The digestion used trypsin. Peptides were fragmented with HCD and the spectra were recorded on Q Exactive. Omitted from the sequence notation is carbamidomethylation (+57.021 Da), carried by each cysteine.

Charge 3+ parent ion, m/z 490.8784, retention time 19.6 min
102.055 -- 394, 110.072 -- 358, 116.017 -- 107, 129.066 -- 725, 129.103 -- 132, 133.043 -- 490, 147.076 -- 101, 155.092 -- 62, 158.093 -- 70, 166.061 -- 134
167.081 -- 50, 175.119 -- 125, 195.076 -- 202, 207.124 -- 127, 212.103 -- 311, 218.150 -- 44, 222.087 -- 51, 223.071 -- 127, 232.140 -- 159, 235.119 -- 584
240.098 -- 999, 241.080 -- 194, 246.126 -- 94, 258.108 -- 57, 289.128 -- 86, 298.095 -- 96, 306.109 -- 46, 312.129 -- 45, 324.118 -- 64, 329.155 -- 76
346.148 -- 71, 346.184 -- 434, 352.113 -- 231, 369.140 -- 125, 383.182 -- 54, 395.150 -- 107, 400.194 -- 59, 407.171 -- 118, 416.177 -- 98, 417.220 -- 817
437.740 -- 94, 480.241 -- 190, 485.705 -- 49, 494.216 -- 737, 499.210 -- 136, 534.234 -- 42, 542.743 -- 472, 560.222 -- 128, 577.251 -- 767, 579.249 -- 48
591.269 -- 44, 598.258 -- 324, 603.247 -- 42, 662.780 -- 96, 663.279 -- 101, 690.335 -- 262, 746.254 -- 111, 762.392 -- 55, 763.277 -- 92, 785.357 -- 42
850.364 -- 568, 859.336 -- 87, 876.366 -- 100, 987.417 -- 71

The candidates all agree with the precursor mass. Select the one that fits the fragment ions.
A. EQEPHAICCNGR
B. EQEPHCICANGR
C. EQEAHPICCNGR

Option B.

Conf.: 0.99
Assigned peaks: b2-H2O at 240.098 | y4 at 417.220 | y5 at 577.251 | y8++ at 494.216 | internal-PH at 235.119 | y7 at 850.364 | imm C(cam) at 133.043 | y9++ at 542.743 | y3 at 346.184 | a1 at 102.055 | imm H at 110.072 | y10-H2O++ at 598.258 | y6 at 690.335 | b2-NH3 at 241.080 | y2 at 232.140 | y5-NH3 at 560.222 | internal-PH-CO at 207.124 | y1 at 175.119 | b3-H2O at 369.140 | internal-PHC at 395.150 | y11-NH3++ 13C at 663.279 | b7-H2O at 876.366 | y11-NH3++ at 662.780 | internal-HC at 298.095 | b6-H2O at 763.277 | y5++ at 289.128 | y3-NH3 at 329.155 | y8 at 987.417 | y1-NH3 at 158.093 | y4-NH3 at 400.194 | b2 at 258.108 | y8-NH3++ at 485.705 | b5-H2O at 603.247 | y9-NH3++ at 534.234